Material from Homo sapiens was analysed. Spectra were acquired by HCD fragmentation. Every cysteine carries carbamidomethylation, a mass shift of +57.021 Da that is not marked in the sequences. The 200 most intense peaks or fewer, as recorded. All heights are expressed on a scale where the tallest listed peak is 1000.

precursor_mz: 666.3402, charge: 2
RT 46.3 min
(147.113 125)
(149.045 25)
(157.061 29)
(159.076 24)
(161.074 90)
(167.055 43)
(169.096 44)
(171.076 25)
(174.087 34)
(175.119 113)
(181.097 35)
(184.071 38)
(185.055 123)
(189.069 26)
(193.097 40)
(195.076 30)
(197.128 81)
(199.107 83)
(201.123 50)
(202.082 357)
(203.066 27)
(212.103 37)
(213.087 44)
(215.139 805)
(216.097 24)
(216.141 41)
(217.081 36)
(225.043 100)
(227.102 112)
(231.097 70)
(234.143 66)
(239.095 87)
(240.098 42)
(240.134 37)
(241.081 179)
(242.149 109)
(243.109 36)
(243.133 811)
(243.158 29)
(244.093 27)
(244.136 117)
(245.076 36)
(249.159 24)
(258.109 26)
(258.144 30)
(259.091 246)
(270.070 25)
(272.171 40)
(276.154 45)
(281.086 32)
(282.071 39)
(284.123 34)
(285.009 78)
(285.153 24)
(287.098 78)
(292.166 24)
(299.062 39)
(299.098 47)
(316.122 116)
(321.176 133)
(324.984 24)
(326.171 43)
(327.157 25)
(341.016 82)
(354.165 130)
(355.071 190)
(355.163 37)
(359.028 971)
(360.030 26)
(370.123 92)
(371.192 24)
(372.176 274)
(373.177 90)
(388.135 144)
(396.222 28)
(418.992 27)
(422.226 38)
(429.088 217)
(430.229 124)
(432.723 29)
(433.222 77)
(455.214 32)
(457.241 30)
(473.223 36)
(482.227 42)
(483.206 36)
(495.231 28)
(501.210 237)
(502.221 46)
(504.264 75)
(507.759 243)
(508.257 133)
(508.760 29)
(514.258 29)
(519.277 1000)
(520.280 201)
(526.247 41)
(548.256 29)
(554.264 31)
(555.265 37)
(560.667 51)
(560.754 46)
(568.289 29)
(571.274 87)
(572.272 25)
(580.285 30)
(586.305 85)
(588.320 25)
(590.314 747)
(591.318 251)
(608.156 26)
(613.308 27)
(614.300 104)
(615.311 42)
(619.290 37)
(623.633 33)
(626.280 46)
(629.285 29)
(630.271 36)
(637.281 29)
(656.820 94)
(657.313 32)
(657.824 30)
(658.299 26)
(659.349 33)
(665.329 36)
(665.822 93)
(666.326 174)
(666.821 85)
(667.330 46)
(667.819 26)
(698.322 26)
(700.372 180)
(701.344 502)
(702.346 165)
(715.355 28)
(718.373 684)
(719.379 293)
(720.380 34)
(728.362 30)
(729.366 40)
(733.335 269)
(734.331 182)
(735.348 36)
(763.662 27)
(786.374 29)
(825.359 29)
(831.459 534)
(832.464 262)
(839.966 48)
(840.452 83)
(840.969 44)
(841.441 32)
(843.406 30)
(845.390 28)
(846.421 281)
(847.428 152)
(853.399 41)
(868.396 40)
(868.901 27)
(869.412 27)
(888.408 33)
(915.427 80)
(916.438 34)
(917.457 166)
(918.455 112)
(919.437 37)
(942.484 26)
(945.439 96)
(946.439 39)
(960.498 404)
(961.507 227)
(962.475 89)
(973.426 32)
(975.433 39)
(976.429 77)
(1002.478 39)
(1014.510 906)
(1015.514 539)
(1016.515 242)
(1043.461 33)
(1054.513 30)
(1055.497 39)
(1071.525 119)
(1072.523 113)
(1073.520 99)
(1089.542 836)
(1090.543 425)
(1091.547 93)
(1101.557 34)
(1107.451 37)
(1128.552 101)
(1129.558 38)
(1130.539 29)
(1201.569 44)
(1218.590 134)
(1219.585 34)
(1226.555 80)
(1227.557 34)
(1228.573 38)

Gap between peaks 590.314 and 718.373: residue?
The distance between the peaks is 128.059, which fits the residue mass of glutamine (Q), 128.059.

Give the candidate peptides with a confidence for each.
1. LEEEIQAPTSSK (confidence 99%)

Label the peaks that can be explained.
147.113 [y1], 169.096 [internal AP], 181.097 [internal PT-H2O], 199.107 [internal PT], 215.139 [a2], 216.141 [a2 iso1], 231.097 [internal EE-CO], 234.143 [y2], 241.081 [internal EE-H2O], 242.149 [internal IQ], 243.133 [b2], 244.136 [b2 iso1], 259.091 [internal EE], 321.176 [y3], 354.165 [b3-H2O], 370.123 [internal EEE-H2O], 371.192 [internal EIQ], 372.176 [b3], 373.177 [b3 iso1], 388.135 [internal EEE], 422.226 [y4], 483.206 [b4-H2O], 519.277 [y5], 520.280 [y5 iso1], 586.305 [a5], 590.314 [y6], 591.318 [y6 iso1], 614.300 [b5], 701.344 [y7-NH3], 702.346 [y7-NH3 iso1], 718.373 [y7], 719.379 [y7 iso1], 720.380 [y7 iso2], 831.459 [y8], 832.464 [y8 iso1], 942.484 [y9-H2O], 960.498 [y9], 961.507 [y9 iso1], 1071.525 [y10-H2O], 1072.523 [y10-H2O iso1], 1073.520 [y10-H2O iso2], 1089.542 [y10], 1090.543 [y10 iso1], 1091.547 [y10 iso2], 1218.590 [y11], 1219.585 [y11 iso1]

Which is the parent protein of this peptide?
RNA polymerase II-associated factor 1 homolog (PAF1, Q8N7H5), residues 108 to 119.